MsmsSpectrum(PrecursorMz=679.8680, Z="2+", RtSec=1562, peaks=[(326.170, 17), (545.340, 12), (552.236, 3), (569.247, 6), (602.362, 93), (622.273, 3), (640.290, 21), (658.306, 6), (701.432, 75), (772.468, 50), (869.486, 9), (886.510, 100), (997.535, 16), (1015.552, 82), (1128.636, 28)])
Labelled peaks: 545.340 y5, 602.362 y6, 701.432 y7, 772.468 y8, 886.510 y9, 1015.552 y10, 1128.636 y11, 658.306 b6, 869.486 y9-17, 997.535 y10-18, 326.170 b3-18, 640.290 b6-18
Candidate sequences:
1. ETLENAVGSIGIR, probability 0.99
PTMs: none | Elemental formula: C57H99N17O21 | Monoisotopic mass: 1357.7201 Da | Mass error: +1.0 ppm | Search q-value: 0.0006 | Order taken from the database: E1-T2, S9-R13

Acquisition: Taxonomy: Arabidopsis thaliana. Sample details: material: rosette leaf, StrepTactin affinity eluate. The proteins had been digested by trypsin. Spectra were acquired on Q Exactive.